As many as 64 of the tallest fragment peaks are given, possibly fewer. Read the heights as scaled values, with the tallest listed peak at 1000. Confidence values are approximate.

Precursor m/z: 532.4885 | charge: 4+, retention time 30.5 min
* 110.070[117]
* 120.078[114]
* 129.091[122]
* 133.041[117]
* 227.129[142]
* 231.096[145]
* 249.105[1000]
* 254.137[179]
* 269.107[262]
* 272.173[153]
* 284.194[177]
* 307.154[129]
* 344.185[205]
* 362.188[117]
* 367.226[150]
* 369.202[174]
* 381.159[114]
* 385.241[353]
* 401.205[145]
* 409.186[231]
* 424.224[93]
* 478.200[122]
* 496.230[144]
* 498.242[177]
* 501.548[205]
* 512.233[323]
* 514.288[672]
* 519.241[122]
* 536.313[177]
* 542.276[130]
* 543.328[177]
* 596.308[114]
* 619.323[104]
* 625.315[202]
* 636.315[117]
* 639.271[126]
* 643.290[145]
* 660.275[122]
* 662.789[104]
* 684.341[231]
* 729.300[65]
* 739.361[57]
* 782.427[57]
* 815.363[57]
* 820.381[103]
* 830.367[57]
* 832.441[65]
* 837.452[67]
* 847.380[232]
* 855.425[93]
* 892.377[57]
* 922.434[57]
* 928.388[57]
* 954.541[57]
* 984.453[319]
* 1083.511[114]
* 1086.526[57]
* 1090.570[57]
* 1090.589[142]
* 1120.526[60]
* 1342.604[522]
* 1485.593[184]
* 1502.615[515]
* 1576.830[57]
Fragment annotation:
m/z 369.202: y3 +HGR
m/z 498.242: y4 +E
m/z 847.380: y6 +YW
m/z 984.453: y7 +H
m/z 1083.511: y8 +V
m/z 643.290: y10^2 +SD
m/z 1342.604: y11 +G
m/z 1502.615: y12 +C(cam)
m/z 501.548: y12^3
m/z 269.107: b2 +MH
m/z 512.233: b5 +SVG
m/z 625.315: b6 +I
m/z 815.363: b14^2
m/z 830.367: y6-NH3
m/z 662.789: y11-H2O^2
m/z 1485.593: y12-NH3
m/z 110.070: H immonium
Best hit: MHSVGIC(cam)GSDVHYWEHGR
Probability correct: 99%
Calculated mass: 2125.9211 Da | Matched intensity: 34% | Backbone bonds with an ion: 10 of 17 | Protein match: Sorbitol dehydrogenase (Sord, Q64442) | Organism: Mus musculus | Order taken from the database: M1-H2, S3-G5, S9-D10, Y13-W14, H16-R18

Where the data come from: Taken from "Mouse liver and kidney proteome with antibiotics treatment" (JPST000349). This sample is of Mus musculus origin. Sample conditions: material: liver. Cleaved with trypsin. For these measurements the instrument was TripleTOF 5600.